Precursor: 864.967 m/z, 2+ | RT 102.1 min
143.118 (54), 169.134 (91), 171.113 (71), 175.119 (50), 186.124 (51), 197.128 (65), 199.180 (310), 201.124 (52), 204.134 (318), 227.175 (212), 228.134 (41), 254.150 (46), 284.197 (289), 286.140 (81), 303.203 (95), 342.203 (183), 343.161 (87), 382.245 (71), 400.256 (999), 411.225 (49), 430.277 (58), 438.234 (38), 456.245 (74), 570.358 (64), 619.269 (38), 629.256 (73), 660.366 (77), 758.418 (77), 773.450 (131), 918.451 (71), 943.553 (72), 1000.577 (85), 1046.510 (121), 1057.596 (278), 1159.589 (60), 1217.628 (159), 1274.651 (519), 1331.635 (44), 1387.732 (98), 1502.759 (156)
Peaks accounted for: 143.118 IG-CO internal; 171.113 IG internal; 175.119 y1; 199.180 a2; 227.175 b2; 228.134 GGI internal; 286.140 DIG internal; 342.203 b3; 430.277 y4; 660.366 y6; 773.450 y7; 943.553 y9; 1000.577 y10; 1057.596 y11; 1217.628 y12; 1274.651 y13; 1387.732 y14; 1502.759 y15
Best match: ILDIGC(cam)GGGILTEALAR
Match confidence: 0.99
Chemical formula: C74H129N21O24S
Monoisotopic mass: 1727.9240 Da
Matched intensity: 48%
Bond coverage: 11 of 16
Protein: Ubiquinone biosynthesis O-methyltransferase, mitochondrial (coq3, A0A1B6FXD2)
Observed mass: 1727.919 Da
Order not shown by the fragments: G9-I10, T12-E13, A14-A16
Apparently also in the isolation window: ILGLGDLGAC(cam)GMGIPVGK (2+), giving 204.134 y2; 284.197 b3; 303.203 y3; 400.256 y4; 570.358 y6; 758.418 y8; 918.451 y9; 1046.510 y11; 1159.589 y12; 1331.635 y14

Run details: Sample conditions: organism: Cuerna striata; material: spermatostyles (pooled from several males); extract: SDS-PAGE gel slice, in-gel tryptic digest; fraction: gel slice 2. Protein cleavage by trypsin. Source instrument: Orbitrap Fusion Lumos.